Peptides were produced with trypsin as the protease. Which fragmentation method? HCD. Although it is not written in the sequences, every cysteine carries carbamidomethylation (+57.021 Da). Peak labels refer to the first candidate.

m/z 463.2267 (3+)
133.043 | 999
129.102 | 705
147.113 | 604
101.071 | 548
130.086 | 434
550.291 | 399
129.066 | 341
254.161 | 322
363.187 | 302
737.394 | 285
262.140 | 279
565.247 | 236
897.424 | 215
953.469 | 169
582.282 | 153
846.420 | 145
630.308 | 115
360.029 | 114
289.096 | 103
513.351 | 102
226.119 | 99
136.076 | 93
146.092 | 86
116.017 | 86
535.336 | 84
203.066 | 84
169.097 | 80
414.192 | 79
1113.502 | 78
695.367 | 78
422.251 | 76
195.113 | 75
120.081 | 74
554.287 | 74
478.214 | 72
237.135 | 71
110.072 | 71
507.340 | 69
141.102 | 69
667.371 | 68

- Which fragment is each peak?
  101.071 -> a2; 129.066 -> b2; 129.102 -> y1-H2O; 130.086 -> y1-NH3; 133.043 -> Imm-C(cam); 141.102 -> int. PA-CO; 147.113 -> y1; 169.097 -> int. PA; 203.066 -> int. SD; 254.161 -> int. PR; 262.140 -> y2; 289.096 -> b3; 363.187 -> y3; 414.192 -> int. CPR; 422.251 -> int. PRPA; 478.214 -> y4; 535.336 -> int. PRPAI; 550.291 -> y10++; 565.247 -> y5; 630.308 -> y11++; 846.420 -> y8

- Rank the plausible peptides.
  - GACPRPAISDTDK, probability 0.99

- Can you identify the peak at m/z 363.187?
  The peak at m/z 363.187 is assigned to y3, which represents the last 3 residues (TDK), charge 1+.